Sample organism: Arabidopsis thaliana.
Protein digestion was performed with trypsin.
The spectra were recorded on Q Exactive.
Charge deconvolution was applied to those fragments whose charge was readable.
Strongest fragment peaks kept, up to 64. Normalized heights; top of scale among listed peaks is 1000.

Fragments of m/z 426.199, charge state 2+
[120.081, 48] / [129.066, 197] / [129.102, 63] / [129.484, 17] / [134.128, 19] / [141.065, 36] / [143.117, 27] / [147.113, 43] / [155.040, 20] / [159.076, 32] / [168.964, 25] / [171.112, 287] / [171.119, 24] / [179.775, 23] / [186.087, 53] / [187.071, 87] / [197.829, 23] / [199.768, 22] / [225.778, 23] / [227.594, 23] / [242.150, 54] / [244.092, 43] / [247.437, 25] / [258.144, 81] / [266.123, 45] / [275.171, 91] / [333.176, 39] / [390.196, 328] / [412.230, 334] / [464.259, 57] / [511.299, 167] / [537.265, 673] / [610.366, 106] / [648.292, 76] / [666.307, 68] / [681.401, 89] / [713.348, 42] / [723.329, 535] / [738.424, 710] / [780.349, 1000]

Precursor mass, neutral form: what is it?
Applying (m/z − 1.00728) × 2 yields 850.383 Da.

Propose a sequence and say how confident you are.
AGGEFGGEK (prob. 99%)

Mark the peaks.
y8 = 780.349; y5 = 537.265; y7 = 723.329; y4 = 390.196; b2 = 129.066; internal-GE = 187.071; y2-H2O = 258.144; y6-H2O = 648.292; y6 = 666.307; y1-H2O = 129.102; b3 = 186.087; imm F = 120.081; internal-GGE = 244.092; y1 = 147.113; y3 = 333.176; internal-GE-CO = 159.076

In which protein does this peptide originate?
Small ribosomal subunit protein eS10x (RPS10C, Q9LTF2), residues 135 to 143; it is shared, with other genes numbering 2.